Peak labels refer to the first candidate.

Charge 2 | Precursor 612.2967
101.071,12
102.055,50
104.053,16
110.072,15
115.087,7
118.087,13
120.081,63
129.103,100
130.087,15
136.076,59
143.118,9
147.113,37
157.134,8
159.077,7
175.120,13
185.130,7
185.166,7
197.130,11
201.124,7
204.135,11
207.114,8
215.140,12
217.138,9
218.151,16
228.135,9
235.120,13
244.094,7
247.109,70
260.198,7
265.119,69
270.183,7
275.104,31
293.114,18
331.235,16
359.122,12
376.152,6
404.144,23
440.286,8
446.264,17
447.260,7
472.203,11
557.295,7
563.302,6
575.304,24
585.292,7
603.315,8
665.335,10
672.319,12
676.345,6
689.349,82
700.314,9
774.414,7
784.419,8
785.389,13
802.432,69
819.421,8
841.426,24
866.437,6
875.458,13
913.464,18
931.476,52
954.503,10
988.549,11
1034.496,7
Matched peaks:
147.113 → y1 +K
218.151 → y2 +A
331.235 → y3 +L
446.264 → y4 +D
575.304 → y5 +E
689.349 → y6 +N
802.432 → y7 +L
931.476 → y8 +E
293.114 → b2 +EY
129.103 → y1-H2O
130.087 → y1-NH3
201.124 → y2-NH3
557.295 → y5-H2O
672.319 → y6-NH3
784.419 → y7-H2O
913.464 → y8-H2O
275.104 → b2-H2O
404.144 → b3-H2O
102.055 → a1
265.119 → a2
157.134 → internal LA-CO
185.130 → internal LA
228.135 → internal LN
244.094 → internal NE
359.122 → internal NED
472.203 → internal LNED
136.076 → immonium Y
Sequences that fit:
- EYELNEDLAK (99%)
Modifications: none | Chemical formula: C53H82N12O21 | Calculated mass: 1222.5717 Da | Explained intensity: 62% | Backbone bonds with an ion: 8 of 9 | From protein: Glutamyl-tRNA(Gln) amidotransferase subunit E (gatE, Q6LXT2) | Residues: 465-474 | Species: Methanococcus maripaludis | Residues the ladder does not order: E1-Y2

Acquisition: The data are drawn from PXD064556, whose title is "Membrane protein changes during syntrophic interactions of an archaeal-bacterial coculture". Species listed for the study: Nitratidesulfovibrio vulgaris str. Hildenborough and Methanococcus maripaludis S2. Sample conditions: treatment: monoculture; material: whole cells; medium: CCMA medium, anaerobic, 37 °C; time: stationary phase. Digestion protease: trypsin. The mass spectrometer used was Orbitrap Exploris 480, with HCD as the fragmentation method.